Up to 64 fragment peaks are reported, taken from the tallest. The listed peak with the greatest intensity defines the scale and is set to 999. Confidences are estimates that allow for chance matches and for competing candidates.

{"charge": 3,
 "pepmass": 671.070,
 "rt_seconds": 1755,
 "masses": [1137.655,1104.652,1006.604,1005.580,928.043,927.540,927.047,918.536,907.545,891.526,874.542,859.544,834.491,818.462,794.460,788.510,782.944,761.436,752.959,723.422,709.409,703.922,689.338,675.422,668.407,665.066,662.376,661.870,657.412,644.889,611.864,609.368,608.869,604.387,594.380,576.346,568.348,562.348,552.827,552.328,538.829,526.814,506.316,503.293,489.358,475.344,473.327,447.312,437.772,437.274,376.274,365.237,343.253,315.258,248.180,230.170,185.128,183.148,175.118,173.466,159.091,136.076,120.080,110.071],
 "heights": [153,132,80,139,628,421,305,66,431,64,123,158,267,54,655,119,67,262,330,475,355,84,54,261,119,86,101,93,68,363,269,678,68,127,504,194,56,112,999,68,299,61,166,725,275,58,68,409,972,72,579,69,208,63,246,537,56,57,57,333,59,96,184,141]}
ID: (+229.16)-K(+229.16)TADMVLAEFAK(+229.16) (prob. 90%)
Elemental formula: C83[13C]12H158N17[15N]3O24S | Cleavages seen: 8 of 11 | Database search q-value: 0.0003 | Species: Chaetomium thermophilum | Precursor neutral mass: 2010.188 Da | Order not fixed by the main ion series: K1-D4
Ions assigned: [(552.83, "b6^2"), (437.77, "b4^2"), (503.29, "b5^2"), (609.37, "b7^2"), (794.46, "y5"), (376.27, "y1"), (230.17, "tag ion"), (594.38, "y3"), (723.42, "y4"), (907.55, "y6"), (447.31, "y2"), (644.89, "b8^2"), (709.41, "b9^2"), (120.08, "immonium F"), (1137.66, "y8"), (1005.58, "b5"), (1104.65, "b6"), (874.54, "b4"), (665.07, "precursor-H2O^3"), (1006.60, "y7"), (782.94, "b10^2"), (185.13, "int. LA"), (818.46, "b11^2")]

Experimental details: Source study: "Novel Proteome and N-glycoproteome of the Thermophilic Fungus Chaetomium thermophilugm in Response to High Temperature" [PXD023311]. Organism(s): Thermochaetoides thermophila. Recorded for this sample: strain: CGMCC 3.17990; material: mycelium; medium: CCM medium; time: 3 days growth; temperature: 30, 50 and 55 °C mixed in one TMT set; fraction: 13. For digestion, trypsin was used. Spectra were recorded on Q Exactive Plus using HCD fragmentation.